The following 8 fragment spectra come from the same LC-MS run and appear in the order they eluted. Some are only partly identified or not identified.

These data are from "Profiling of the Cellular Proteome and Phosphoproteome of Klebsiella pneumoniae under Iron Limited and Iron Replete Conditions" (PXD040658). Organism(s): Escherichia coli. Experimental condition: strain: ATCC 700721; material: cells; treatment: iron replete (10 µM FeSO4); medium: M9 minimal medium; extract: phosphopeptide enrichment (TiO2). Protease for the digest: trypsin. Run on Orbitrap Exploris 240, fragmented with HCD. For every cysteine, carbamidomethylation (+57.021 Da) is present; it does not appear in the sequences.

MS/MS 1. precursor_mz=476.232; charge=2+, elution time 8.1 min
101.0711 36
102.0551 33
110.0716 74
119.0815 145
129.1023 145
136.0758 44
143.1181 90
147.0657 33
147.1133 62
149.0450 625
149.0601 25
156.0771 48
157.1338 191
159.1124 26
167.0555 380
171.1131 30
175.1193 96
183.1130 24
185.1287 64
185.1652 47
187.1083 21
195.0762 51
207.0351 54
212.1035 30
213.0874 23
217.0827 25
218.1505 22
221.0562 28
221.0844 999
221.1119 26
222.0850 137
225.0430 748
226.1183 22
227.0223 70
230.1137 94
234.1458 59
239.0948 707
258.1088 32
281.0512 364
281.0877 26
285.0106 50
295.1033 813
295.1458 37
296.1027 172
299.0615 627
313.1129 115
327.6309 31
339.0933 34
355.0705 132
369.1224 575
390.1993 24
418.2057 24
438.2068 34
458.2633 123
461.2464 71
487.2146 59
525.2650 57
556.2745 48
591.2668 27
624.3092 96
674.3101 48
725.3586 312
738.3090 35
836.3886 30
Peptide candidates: unknown

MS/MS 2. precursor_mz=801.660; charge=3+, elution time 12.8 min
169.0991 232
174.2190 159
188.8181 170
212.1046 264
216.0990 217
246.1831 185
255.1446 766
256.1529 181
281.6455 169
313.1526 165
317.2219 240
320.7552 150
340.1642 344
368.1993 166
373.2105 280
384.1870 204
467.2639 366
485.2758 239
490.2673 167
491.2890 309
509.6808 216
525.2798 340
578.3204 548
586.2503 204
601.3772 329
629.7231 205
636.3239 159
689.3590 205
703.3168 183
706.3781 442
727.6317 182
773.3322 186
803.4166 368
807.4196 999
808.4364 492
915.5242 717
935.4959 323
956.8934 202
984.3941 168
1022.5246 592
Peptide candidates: no confident match

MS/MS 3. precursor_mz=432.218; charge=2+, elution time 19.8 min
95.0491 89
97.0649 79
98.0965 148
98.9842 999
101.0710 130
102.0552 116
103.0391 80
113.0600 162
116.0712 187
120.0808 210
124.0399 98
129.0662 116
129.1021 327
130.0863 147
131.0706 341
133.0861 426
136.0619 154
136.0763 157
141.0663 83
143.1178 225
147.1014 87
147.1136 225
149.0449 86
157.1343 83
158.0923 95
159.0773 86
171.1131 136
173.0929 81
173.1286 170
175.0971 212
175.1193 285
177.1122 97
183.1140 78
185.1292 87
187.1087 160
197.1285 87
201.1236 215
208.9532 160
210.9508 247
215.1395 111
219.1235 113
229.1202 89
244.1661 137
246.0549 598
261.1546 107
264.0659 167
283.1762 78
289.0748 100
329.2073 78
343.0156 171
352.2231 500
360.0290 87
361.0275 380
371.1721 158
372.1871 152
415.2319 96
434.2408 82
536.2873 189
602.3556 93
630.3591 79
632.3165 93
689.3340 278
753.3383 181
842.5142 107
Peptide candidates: unknown

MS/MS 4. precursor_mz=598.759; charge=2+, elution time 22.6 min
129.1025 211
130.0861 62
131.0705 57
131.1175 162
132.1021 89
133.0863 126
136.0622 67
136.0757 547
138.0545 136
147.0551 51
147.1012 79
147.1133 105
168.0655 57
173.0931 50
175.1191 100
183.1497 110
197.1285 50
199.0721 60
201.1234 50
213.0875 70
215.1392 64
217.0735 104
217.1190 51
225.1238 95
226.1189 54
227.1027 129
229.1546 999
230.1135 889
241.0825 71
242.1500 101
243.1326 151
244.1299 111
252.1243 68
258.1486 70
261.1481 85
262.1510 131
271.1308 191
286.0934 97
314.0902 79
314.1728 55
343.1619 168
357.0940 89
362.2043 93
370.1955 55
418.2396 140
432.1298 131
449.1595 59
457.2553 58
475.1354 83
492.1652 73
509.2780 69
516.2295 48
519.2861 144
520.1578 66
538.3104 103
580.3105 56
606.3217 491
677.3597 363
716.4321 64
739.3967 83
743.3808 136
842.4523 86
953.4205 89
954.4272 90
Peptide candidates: none found

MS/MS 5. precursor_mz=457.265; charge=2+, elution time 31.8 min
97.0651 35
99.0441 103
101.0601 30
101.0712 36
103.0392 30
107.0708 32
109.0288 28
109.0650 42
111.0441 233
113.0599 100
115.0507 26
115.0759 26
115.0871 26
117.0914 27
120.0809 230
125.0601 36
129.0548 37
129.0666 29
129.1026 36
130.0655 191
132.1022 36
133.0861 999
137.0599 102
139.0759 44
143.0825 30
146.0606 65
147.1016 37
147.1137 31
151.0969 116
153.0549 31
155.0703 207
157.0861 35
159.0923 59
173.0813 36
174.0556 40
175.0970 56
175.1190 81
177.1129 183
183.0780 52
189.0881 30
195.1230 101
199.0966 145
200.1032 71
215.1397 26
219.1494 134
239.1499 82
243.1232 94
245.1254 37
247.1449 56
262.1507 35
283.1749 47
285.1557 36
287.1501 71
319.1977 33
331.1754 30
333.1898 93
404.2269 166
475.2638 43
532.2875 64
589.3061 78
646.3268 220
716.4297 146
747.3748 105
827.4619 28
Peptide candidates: unassigned
Part of the spectrum fits: VFTSWTGGGAAASR (3+), giving y1 175.1190, b2 247.1449, y2 262.1507, y3 333.1898, y4 404.2269, y5 475.2638, y6 532.2875, y7 589.3061, y8 646.3268, y9 747.3748

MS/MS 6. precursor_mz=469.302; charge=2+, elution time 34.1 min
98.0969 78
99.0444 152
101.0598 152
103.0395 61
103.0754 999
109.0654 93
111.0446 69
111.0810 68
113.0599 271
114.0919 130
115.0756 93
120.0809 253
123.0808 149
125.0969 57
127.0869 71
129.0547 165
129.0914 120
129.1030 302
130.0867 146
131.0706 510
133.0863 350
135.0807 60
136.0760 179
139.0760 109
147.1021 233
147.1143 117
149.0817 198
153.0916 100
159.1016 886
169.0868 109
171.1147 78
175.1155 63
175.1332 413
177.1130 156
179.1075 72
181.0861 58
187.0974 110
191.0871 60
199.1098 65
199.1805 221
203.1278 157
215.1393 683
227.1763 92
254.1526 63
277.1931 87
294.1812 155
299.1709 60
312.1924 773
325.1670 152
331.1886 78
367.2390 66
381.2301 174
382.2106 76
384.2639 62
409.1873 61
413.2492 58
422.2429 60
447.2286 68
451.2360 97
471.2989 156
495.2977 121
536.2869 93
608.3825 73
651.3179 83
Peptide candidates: no confident match

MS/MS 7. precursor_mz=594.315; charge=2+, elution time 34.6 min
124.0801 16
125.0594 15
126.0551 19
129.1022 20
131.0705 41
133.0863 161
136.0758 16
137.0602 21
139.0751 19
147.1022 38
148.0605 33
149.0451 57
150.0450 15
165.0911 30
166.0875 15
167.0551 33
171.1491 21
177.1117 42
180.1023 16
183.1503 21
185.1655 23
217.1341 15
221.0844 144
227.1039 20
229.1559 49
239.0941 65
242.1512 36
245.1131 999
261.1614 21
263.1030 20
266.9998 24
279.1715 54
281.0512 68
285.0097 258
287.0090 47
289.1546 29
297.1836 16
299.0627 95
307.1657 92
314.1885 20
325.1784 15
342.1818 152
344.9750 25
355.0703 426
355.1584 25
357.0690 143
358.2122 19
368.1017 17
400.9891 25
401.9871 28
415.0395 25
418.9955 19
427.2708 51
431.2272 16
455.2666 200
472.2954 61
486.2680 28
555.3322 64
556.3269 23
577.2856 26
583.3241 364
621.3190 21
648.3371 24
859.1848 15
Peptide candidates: unidentified

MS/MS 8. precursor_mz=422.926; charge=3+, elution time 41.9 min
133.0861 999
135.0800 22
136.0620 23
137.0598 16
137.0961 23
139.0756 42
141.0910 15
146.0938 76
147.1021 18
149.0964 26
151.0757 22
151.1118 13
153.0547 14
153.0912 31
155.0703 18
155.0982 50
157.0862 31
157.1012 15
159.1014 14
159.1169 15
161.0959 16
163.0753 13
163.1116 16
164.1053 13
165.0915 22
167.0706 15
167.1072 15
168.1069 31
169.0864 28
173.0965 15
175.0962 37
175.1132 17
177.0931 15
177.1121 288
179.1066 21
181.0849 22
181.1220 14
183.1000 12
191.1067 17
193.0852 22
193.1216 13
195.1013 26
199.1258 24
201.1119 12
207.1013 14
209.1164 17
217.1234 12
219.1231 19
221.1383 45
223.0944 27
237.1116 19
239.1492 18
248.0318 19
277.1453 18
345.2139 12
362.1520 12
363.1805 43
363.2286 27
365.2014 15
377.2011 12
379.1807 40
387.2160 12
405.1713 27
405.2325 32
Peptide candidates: no reliable match